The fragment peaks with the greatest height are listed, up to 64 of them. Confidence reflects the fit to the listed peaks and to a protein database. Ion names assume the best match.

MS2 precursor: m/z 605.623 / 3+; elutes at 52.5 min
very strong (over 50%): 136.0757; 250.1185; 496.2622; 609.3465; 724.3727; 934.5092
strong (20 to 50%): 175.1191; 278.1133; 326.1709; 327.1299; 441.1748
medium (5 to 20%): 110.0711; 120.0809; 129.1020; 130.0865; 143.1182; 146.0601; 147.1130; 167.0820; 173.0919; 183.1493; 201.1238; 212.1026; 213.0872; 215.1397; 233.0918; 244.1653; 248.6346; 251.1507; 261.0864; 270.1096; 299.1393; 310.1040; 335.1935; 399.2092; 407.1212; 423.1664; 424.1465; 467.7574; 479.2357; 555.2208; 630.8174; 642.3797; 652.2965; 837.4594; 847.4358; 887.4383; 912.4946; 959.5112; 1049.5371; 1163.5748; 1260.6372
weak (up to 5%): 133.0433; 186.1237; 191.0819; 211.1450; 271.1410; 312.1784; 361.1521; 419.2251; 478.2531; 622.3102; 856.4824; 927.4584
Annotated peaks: 110.0711 is immonium H, 136.0757 is immonium Y, 175.1191 is y1, 183.1493 is int. PI-CO, 211.1450 is int. PI, 212.1026 is int. NP, 213.0872 is int. DP, 248.6346 is y4++, 250.1185 is a2, 261.0864 is b2-NH3, 278.1133 is b2, 312.1784 is y2, 326.1709 is int. DPI, 327.1299 is int. PND, 399.2092 is y3, 423.1664 is b3-H2O, 424.1465 is b3-NH3, 441.1748 is b3, 467.7574 is y8++, 478.2531 is y4-H2O, 479.2357 is y4-NH3, 496.2622 is y4, 555.2208 is b4, 609.3465 is y5, 622.3102 is y11-NH3++, 630.8174 is y11++, 652.2965 is int. PNDPID, 724.3727 is y6, 837.4594 is y7, 934.5092 is y8, 1049.5371 is y9, 1163.5748 is y10, 1260.6372 is y11
Possible peptides:
#1 NYYNPNDPIDIPSHR (99%)
Modifications: none | Formula: C80H115N23O26 | Share of listed intensity explained: 77% | Backbone bonds with an ion: 13 of 14 | Measured neutral mass: 1813.847 Da | Order not shown by the fragments: N1-Y2

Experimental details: Taxon: Homo sapiens. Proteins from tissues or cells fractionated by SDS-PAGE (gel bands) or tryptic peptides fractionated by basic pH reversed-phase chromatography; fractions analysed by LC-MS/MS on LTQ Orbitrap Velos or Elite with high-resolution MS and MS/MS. Digested with trypsin. Fragmentation was carried out by HCD.